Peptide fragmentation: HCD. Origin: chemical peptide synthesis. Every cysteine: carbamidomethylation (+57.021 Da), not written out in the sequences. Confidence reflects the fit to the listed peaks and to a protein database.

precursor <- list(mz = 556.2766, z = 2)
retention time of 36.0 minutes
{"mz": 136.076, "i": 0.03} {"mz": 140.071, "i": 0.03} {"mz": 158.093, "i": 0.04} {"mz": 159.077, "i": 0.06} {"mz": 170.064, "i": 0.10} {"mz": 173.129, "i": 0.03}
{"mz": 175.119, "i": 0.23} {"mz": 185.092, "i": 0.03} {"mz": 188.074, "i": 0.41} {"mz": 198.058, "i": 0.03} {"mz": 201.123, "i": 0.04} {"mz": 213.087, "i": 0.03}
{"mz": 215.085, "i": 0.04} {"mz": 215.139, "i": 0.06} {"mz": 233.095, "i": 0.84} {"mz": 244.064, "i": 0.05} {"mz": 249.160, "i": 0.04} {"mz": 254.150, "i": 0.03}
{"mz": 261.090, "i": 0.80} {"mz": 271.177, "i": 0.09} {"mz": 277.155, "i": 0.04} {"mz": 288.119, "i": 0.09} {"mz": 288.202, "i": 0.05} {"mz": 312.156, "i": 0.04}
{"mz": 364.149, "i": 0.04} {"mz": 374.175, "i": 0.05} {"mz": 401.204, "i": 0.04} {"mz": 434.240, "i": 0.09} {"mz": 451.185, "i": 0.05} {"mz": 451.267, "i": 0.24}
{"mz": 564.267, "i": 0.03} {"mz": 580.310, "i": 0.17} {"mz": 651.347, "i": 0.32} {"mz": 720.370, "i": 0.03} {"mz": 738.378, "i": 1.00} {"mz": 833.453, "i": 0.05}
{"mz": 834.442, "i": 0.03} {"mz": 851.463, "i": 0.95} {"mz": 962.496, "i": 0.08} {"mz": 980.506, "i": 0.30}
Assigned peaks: 136.08 -> Y immonium | 158.09 -> y1-NH3 | 159.08 -> int SA | 173.13 -> int LS-CO | 175.12 -> y1 | 201.12 -> int LS | 233.10 -> a2 | 249.16 -> int YL-CO | 261.09 -> b2 | 271.18 -> y2-NH3 | 277.16 -> int YL | 288.12 -> int SAE | 288.20 -> y2 | 364.15 -> int AEY | 374.18 -> b3 | 401.20 -> int ELSA | 434.24 -> y3-NH3 | 451.19 -> int SAEY | 451.27 -> y3 | 580.31 -> y4 | 651.35 -> y5 | 720.37 -> y6-H2O | 738.38 -> y6 | 833.45 -> y7-H2O | 834.44 -> y7-NH3 | 851.46 -> y7 | 962.50 -> y8-H2O | 980.51 -> y8
Interpretation: MELSAEYLR - 0.99
Monoisotopic mass: 1110.5379 Da